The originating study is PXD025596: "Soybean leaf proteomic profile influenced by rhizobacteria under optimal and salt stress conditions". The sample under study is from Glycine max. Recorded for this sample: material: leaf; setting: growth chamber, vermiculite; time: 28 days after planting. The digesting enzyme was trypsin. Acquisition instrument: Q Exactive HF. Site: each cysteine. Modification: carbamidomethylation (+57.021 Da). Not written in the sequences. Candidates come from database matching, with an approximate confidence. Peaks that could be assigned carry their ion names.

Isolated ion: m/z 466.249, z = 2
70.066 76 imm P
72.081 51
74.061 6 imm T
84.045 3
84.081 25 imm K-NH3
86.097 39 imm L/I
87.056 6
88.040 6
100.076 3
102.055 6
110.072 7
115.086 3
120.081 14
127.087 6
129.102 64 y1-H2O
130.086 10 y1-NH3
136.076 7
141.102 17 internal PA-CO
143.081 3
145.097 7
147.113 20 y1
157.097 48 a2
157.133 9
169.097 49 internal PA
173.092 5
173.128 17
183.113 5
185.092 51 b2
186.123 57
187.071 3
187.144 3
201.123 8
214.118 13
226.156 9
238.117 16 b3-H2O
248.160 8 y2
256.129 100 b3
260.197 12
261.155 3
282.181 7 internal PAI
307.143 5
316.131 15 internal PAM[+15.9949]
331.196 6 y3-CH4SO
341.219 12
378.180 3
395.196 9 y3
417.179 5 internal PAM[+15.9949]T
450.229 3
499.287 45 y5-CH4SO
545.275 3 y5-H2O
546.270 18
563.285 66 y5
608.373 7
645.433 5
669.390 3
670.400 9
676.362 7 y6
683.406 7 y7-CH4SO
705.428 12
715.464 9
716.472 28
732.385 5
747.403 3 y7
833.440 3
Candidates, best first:
1) SPAIPAM[+15.9949]TK, probability 99%
Elemental formula: C40H70N10O13S
Matched intensity: 65%
Observed mass: 930.483 Da
Stretches of unproven order: S1-P2, P5-A6